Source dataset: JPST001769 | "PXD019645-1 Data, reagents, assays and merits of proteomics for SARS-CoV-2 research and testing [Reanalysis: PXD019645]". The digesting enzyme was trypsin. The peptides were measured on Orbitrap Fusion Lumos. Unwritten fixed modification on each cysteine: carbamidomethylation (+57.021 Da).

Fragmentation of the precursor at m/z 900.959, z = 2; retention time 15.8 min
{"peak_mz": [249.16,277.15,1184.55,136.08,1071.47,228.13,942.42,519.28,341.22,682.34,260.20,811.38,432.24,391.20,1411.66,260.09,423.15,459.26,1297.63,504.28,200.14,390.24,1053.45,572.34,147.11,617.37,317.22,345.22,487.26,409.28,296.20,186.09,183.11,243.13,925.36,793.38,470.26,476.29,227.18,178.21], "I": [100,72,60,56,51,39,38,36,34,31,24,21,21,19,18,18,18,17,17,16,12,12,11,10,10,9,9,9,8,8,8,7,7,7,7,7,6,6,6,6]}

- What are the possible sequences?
  LYLNLLEMEYSGDLK (secure)

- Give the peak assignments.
  136.08: immonium Y
147.11: y1
200.14: LN-CO internal
227.18: LL internal
228.13: LN internal
243.13: LE internal
249.16: a2
260.09: SGD internal
260.20: y2
277.15: b2
341.22: LNL internal
390.24: b3
391.20: YLN internal
423.15: YSGD internal
432.24: y4
470.26: NLLE internal
476.29: a4
487.26: b4-NH3
504.28: b4
519.28: y5
617.37: b5
682.34: y6
811.38: y7
942.42: y8
1053.45: y9-H2O
1071.47: y9
1184.55: y10
1297.63: y11